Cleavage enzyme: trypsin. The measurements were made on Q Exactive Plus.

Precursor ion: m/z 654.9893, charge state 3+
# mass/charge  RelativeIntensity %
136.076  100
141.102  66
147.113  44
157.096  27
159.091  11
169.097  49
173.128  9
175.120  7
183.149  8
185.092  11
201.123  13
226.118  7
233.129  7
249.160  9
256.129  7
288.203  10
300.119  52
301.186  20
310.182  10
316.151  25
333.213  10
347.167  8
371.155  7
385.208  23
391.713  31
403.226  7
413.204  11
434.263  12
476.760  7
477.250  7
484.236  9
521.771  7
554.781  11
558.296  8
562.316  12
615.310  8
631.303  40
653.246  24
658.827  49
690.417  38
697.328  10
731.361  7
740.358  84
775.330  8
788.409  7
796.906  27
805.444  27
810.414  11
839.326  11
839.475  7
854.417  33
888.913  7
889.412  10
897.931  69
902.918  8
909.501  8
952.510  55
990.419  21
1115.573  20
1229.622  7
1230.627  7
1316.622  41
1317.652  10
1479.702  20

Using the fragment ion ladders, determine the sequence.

A precursor at m/z 654.9893 with charge 3+ means a neutral mass of 1961.946 Da.

y fragments, read from the C-terminus, starting with one water and one proton (19.018):
y1 147.113: +128.095 = K
y3 333.213: +186.100 = a gap consistent with S + V
y4 434.263: +101.050 = T
y5 562.316: +128.053 = Q
y6 690.417: +128.101 = K
y7 805.444: +115.027 = D
y8 952.510: +147.066 = F
y9 1115.573: +163.063 = Y
y10 1229.622: +114.049 = N
y12 1479.702: +250.080 = a gap consistent with S + Y
From the final y ion to the full peptide (MH+): 483.25 = an open gap

The b series is read from the N-terminus and starts from a proton (1.007):
b2 169.097: +168.090 = a gap consistent with A + P
b3 256.129: +87.032 = S
b4 371.155: +115.026 = D
b5 484.236: +113.081 = L/I

From these steps alone: {168.090}SDL{250.080}NYFDKQT{186.100}K. Each L may be isoleucine.

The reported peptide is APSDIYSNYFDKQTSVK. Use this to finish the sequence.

AP weighs 168.090, for the gap of 168.090.
YS weighs 250.095, for the gap of 250.080.
SV weighs 186.100, for the gap of 186.100.
Calculated mass 1961.937 Da; observed 1961.946 Da.

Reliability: 99%
Marked peaks:
| m/z | ion |
|---|---|
| 147.11 | y1 +K |
| 333.21 | y3 +SV |
| 434.26 | y4 +T |
| 562.32 | y5 +Q |
| 690.42 | y6 +K |
| 805.44 | y7 +D |
| 403.23 | y7(2+) |
| 952.51 | y8 +F |
| 476.76 | y8(2+) |
| 1115.57 | y9 +Y |
| 558.30 | y9(2+) |
| 1229.62 | y10 +N |
| 615.31 | y10(2+) |
| 658.83 | y11(2+) +S |
| 1479.70 | y12 +Y |
| 740.36 | y12(2+) |
| 796.91 | y13(2+) +I |
| 854.42 | y14(2+) +D |
| 897.93 | y15(2+) +S |
| 631.30 | y16(3+) +P |
| 169.10 | b2 +AP |
| 256.13 | b3 +S |
| 371.16 | b4 +D |
| 484.24 | b5 +I |
| 788.41 | y7-17 |
| 731.36 | y12-18(2+) |
| 888.91 | y15-18(2+) |
| 889.41 | y15-17(2+) |
| 141.10 | a2 |
| 157.10 | internal-PS-28 |
| 185.09 | internal-PS |
| 300.12 | internal-PSD |
| 316.15 | internal-SDI |
| 413.20 | internal-PSDI |
| 136.08 | immonium Y |
| 1230.63 | y10+i |